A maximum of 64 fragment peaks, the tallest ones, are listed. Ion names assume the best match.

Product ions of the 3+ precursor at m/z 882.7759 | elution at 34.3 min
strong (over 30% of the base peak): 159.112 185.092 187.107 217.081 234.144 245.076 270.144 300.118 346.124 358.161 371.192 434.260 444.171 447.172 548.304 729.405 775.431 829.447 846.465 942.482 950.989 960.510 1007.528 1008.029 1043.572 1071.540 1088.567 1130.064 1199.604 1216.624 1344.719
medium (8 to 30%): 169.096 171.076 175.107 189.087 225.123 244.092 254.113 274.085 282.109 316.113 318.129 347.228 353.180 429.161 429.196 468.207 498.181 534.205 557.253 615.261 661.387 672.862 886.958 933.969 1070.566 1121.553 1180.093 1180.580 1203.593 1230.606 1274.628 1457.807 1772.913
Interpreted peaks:
- y2 +SK, 234.14
- y3 +L, 347.23
- y4 +S, 434.26
- y5 +N, 548.30
- y6 +I, 661.39
- y7 +N, 775.43
- y8 +A, 846.47
- y9 +N, 960.51
- y10 +Q, 1088.57
- y11 +Q, 1216.62
- y12 +K, 1344.72
- y12^2, 672.86
- y13 +L, 1457.81
- y13^2, 729.41
- y15^2 +AE, 829.45
- y16 +D, 1772.91
- y16^2, 886.96
- y17^2 +Q, 950.99
- y18^2 +I, 1007.53
- y21^2 +TDE, 1180.09
- y22^2 +T, 1230.61
- b2 +VS, 187.11
- y10-H2O, 1070.57
- y10-NH3, 1071.54
- y11-NH3, 1199.60
- b2-H2O, 169.10
- b3-H2O, 270.14
- b4-H2O, 371.19
- b6-H2O, 615.26
- a2, 159.11
- int(ST-H2O), 171.08
- int(ST), 189.09
- int(TD), 217.08
- int(QD), 244.09
- int(DE), 245.08
- int(TTD-H2O), 300.12
- int(DAE), 316.11
- int(TTD), 318.13
- int(TDE), 346.12
- int(DEI), 358.16
- int(DAEL), 429.20
- int(QDAE), 444.17
- int(TTDE), 447.17
- y18^2 isotope, 1008.03
Proposed sequence: VSTTDEIQDAELKQQNANINSLSK
Conf.: 99%
Matched intensity: 77%
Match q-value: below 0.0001
Protein match: Glutamyl-tRNA synthetase (Fjoh_1005, A5FL88)
Protein positions: 470-493
Organism: Flavobacterium johnsoniae

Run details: Source species: Flavobacterium johnsoniae UW101. The protein sample was treated with trypsin for digestion. The measurements were made on Orbitrap Fusion Lumos.